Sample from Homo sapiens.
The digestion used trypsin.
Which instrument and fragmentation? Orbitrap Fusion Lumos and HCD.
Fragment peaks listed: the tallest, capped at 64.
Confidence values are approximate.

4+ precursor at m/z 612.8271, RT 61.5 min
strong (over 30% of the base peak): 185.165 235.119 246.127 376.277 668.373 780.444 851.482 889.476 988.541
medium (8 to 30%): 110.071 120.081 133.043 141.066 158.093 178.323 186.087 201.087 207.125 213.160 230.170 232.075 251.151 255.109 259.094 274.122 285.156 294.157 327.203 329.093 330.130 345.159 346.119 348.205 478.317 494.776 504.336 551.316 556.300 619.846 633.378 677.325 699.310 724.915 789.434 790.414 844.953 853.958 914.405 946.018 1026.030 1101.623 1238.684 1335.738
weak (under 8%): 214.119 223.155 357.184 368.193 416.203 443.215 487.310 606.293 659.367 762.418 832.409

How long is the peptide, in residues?
Peptide length = 19 residues.

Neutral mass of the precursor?
By the relation M = (m/z − 1.00728) × 4, M is 2447.279 Da.

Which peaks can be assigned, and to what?
376.277  y1 +K[TMT6plex]
504.336  y2 +Q
633.378  y3 +E
780.444  y4 +F
851.482  y5 +A
988.541  y6 +H
494.776  y6^2
1101.623  y7 +I
551.316  y7^2
1238.684  y8 +H
619.846  y8^2
1335.738  y9 +P
668.373  y9^2
724.915  y10^2 +L
789.434  y11^2 +E
853.958  y12^2 +E
889.476  y13^2 +A
946.018  y14^2 +L
1026.030  y15^2 +C[Carbamidomethyl]
213.160  b2 +LV
327.203  b3 +N
487.310  y2-NH3
659.367  y9-H2O^2
844.953  y12-H2O^2
790.414  b14-H2O^2
185.165  a2
158.093  int(NA-CO)
186.087  int(NA)
201.087  int(AE)
207.125  int(PH-CO)
214.119  int(VN)
223.155  int(HI-CO)
232.075  int(AC[Carbamidomethyl])
235.119  int(PH)
246.127  int(C[Carbamidomethyl]L-CO)
251.151  int(HI)
259.094  int(EE)
274.122  int(C[Carbamidomethyl]L)
285.156  int(VNA)
330.130  int(AEE)
345.159  int(AC[Carbamidomethyl]L)
346.119  int(NAC[Carbamidomethyl])
348.205  int(LPH)
443.215  int(LAEE)
556.300  int(PHIHA)
110.071  immonium H
120.081  immonium F
133.043  immonium C(cam)
230.170  intact tag

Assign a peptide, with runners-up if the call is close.
LVNAC[Carbamidomethyl]LAEELPHIHAFEQK[TMT6plex] (confident)

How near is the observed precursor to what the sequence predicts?
The computed m/z is 612.8281; the error is therefore -1.7 ppm.

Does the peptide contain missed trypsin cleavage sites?
No missed sites.